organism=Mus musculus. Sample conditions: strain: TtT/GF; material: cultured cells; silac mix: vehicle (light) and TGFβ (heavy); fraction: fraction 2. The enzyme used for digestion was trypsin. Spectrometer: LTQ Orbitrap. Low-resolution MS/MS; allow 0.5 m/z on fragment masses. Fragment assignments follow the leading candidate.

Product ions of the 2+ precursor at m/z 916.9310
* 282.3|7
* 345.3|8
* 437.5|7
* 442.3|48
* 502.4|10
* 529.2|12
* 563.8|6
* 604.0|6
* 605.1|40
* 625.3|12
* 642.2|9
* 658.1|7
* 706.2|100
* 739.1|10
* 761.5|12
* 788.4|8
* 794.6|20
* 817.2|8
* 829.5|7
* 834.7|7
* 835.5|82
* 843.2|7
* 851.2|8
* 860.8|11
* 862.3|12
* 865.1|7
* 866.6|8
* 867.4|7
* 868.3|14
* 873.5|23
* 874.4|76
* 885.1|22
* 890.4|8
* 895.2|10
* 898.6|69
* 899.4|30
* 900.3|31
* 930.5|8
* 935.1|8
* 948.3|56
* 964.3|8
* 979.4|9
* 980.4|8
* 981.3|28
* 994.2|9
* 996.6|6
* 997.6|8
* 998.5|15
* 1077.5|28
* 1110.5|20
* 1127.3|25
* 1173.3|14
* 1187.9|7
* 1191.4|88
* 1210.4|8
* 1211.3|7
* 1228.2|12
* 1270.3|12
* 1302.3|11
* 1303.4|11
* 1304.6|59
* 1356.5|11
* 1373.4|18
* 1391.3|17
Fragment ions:
y2+ 282.3
y3+ 442.3
b4+ 529.2
y4+ 605.1
b5-NH3+ 625.3
b5+ 642.2
y5+ 706.2
b6-NH3+ 739.1
y6-H2O+ 817.2
y6+ 835.5
y13++ 860.8
b7-NH3+ 868.3
b7+ 885.1
y7-H2O+ 930.5
y7+ 948.3
b8-NH3+ 981.3
b8+ 998.5
y8+ 1077.5
b9-NH3+ 1110.5
b9+ 1127.3
y9-H2O+ 1173.3
y9+ 1191.4
b10-H2O+ 1210.4
y10+ 1304.6
b11+ 1391.3
Peptide: LDNWLNELETYC[Carbamidomethyl]TR[Label:13C(6)] [99%]
Formula: C73[13C]6H119N21O27S; Theoretical neutral mass: 1831.8506 Da; Precursor mass error: -1.7 ppm; Backbone bonds with an ion: 10 of 13; Protein: Ras-related protein Rab-18 (Rab18, P35293); Protein's organism: Mus musculus; Observed mass: 1831.847 Da